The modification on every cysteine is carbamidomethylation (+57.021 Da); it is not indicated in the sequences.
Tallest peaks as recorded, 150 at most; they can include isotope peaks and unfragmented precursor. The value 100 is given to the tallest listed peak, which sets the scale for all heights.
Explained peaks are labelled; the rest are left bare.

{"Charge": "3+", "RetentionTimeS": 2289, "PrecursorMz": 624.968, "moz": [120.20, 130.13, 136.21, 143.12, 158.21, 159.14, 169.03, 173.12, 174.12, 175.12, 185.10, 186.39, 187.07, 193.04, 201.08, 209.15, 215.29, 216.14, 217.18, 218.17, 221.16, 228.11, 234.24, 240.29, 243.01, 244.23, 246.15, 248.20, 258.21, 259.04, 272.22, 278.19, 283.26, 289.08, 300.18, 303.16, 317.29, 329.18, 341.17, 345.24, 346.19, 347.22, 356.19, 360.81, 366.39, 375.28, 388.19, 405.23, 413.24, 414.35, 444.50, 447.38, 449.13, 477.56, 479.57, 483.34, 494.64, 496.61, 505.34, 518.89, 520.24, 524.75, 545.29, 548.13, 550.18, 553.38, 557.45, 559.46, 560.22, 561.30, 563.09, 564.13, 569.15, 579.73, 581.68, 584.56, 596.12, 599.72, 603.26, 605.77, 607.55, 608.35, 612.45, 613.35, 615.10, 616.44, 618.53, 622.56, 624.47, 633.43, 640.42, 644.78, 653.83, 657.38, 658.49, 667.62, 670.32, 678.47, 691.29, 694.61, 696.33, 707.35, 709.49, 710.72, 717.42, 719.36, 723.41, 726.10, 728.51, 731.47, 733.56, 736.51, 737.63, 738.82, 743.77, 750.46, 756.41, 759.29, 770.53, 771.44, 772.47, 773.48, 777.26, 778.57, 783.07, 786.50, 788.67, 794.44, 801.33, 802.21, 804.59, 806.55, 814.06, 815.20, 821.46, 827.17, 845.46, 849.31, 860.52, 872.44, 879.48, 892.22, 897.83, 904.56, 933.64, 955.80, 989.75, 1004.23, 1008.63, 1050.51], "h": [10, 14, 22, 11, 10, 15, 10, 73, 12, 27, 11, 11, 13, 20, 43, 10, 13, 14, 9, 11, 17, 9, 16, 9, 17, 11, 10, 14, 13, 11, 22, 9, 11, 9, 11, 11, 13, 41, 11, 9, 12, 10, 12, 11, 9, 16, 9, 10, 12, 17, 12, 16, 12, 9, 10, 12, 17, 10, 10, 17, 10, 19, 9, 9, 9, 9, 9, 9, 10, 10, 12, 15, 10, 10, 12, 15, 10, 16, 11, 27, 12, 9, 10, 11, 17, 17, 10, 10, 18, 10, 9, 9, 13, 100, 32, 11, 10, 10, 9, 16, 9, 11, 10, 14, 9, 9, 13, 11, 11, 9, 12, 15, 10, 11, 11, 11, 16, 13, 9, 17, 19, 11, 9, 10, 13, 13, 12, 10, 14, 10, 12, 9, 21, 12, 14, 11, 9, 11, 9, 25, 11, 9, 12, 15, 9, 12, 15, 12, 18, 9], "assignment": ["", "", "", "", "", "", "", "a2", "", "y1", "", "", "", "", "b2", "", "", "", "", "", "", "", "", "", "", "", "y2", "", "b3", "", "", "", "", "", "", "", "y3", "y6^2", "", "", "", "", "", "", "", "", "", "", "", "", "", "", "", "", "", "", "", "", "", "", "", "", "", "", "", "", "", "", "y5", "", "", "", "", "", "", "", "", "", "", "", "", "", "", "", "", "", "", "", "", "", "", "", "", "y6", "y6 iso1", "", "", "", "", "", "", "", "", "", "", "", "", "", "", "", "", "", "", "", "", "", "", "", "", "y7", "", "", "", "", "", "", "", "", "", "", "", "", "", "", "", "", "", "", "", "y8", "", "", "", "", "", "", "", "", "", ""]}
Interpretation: SLGYGYVNFTNPQDAAR
Confidence: confident, 99%
Modified residues: none
Monoisotopic mass: 1871.8802 Da
Bonds covered: 9 of 16
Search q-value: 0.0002
From protein: Polyadenylate-binding protein 2 (PAB2, P42731)
Position in protein: 76-92
Stretches of unproven order: S1-L2, Y4-F9, Q13-D14

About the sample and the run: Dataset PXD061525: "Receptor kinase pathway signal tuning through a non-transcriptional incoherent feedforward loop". Sample source (organism): Arabidopsis thaliana. Experimental condition: treatment: mock; material: seedlings; time: 2 h treatment; extract: anti-GFP immunoprecipitate, MAKR5 gel band 60-100 kDa. Proteolytic enzyme: trypsin. Analysis was carried out on Orbitrap Fusion. Expect fragment mass errors of up to 0.5 m/z.